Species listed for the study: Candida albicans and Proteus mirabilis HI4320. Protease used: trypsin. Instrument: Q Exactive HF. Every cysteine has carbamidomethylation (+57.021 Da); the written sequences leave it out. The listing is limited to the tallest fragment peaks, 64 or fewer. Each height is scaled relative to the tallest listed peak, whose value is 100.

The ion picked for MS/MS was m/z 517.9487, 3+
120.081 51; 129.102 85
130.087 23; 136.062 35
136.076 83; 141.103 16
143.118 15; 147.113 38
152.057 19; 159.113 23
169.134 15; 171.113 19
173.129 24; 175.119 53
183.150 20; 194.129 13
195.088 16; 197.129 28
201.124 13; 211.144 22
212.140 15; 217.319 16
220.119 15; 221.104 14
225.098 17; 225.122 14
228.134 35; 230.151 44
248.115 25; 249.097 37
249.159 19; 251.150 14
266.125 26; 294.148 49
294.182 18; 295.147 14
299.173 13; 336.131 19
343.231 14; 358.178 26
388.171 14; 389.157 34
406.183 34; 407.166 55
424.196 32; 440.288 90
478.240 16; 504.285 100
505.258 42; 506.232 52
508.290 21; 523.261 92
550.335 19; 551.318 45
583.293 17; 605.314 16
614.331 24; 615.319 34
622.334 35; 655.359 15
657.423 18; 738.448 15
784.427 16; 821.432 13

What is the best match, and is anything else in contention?
1) QHSAVVQAVQPLM(ox)K (99%)

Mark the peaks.
y1-H2O+ at 129.10, y1-NH3+ at 130.09, y1+ at 147.11, y2-CH4SO+ at 230.15, b2-H2O+ at 248.12, b2-NH3+ at 249.10, b2+ at 266.13, y2+ at 294.15, int. VQA at 299.17, b3-NH3+ at 336.13, y3-CH4SO+ at 343.23, int. PLM(ox) at 358.18, b4-H2O+ at 406.18, b4-NH3+ at 407.17, b4+ at 424.20, y4-CH4SO+ at 440.29, y4+ at 504.29, b5-H2O+ at 505.26, b5-NH3+ at 506.23, b5+ at 523.26, y5-NH3+ at 615.32, b6+ at 622.33, y7-CH4SO+ at 738.45, b8+ at 821.43

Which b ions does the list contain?
b2, b4, b5, b6 and b8.

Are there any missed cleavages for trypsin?
Missed sites: 0.

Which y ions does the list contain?
y1, y2 and y4.